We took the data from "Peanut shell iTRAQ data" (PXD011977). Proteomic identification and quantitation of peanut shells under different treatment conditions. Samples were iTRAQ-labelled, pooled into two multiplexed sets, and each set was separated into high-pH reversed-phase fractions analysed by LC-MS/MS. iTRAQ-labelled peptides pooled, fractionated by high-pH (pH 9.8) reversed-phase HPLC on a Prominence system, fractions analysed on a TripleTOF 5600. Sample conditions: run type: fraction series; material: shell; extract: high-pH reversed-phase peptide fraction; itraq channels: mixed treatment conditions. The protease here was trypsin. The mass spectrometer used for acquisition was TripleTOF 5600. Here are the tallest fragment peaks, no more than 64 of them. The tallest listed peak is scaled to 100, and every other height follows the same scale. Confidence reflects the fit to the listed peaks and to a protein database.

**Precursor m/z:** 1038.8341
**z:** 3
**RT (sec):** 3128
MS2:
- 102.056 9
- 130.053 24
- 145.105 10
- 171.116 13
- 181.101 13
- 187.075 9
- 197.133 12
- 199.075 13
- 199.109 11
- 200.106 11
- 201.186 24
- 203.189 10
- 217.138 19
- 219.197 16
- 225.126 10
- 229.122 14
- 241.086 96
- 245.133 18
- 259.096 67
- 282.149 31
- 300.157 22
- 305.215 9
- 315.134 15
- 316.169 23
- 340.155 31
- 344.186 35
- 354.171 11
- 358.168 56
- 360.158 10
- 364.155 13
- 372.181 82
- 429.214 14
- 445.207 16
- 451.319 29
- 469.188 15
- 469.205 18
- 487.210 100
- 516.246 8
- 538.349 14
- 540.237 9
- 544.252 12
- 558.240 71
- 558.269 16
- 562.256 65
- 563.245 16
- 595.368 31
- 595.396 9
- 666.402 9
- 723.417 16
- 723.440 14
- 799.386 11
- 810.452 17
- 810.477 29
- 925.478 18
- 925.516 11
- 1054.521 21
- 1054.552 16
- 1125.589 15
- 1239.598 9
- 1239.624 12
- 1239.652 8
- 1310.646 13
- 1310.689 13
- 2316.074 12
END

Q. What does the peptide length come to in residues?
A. Length: 27 residues.

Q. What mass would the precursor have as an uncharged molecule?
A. It comes to 3113.480 Da, via (m/z − 1.00728) × 3.

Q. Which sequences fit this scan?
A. (ac)-SELDAQIPTTFDPFAEANAEDSGAGSK(itraq8) 0.99

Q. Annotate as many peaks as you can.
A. y(1) 451.319, y(2) 538.349, y(3) 595.368, y(4) 666.402, y(5) 723.440, y(6) 810.452, y(7) 925.478, y(8) 1054.521, y(9) 1125.589, y(10) 1239.624, y(11) 1310.646, y(20) 2316.074, b(2) 259.096, b(3) 372.181, b(4) 487.210, b(5) 558.240, b(7) 799.386, b(2)-H2O 241.086, b(3)-H2O 354.171, b(4)-H2O 469.188, b(5)-H2O 540.237, a(1) 102.056, a(3) 344.186, internal-PT 199.109, internal-LDA 300.157, internal-FDP 360.158, internal-PFAE 445.207, internal-PFAEA 516.246, tag ion 305.215